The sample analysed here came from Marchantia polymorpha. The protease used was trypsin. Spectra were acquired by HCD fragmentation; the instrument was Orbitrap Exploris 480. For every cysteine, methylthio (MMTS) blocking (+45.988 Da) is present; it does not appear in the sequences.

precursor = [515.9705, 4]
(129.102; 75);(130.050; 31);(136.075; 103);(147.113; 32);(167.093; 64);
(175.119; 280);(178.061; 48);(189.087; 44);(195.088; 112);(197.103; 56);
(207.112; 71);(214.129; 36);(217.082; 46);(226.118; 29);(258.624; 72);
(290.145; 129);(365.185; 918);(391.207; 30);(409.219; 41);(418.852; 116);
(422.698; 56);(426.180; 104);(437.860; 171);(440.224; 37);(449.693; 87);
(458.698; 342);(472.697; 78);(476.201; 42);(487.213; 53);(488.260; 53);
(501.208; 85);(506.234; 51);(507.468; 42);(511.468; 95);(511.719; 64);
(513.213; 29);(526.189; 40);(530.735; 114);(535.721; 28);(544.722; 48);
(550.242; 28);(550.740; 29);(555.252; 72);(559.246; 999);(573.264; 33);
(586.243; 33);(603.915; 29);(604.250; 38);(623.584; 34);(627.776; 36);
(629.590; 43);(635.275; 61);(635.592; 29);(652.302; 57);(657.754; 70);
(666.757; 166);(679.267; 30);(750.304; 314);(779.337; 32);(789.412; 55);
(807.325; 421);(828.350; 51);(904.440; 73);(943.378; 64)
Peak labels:
175.119 → y1 +R
290.145 → y2 +D
258.624 → y4^2 +PE
365.185 → y6^2 +GR
422.698 → y7^2 +D
530.735 → y9^2 +SE
559.246 → y10^2 +G
627.776 → y11^2 +H
418.852 → y11^3
437.860 → y12^3 +G
476.201 → y13^3 +D
391.207 → b3 +AYR
506.234 → b4 +D
635.275 → b5 +E
750.304 → b6 +D
807.325 → b7 +G
472.697 → b8^2 +H
501.208 → b9^2 +G
544.722 → b10^2 +S
666.757 → b12^2 +ED
629.590 → b17^3
550.242 → y10-H2O^2
535.721 → b10-H2O^2
657.754 → b12-H2O^2
207.112 → a2
511.468 → precursor-H2O^4
511.719 → precursor-NH3^4
167.093 → internal GH-CO
189.087 → internal SE-CO
195.088 → internal GH
214.129 → internal GR
217.082 → internal SE
440.224 → internal GRPE
136.075 → immonium Y
550.740 → y10-H2O^2 M+1
Candidate: AYRDEDGHGSEDGRPEDR [confident]
PTMs: none
Molecular formula: C81H121N29O35
Calculated mass: 2059.8580 Da
Backbone bonds with an ion: 13 of 17
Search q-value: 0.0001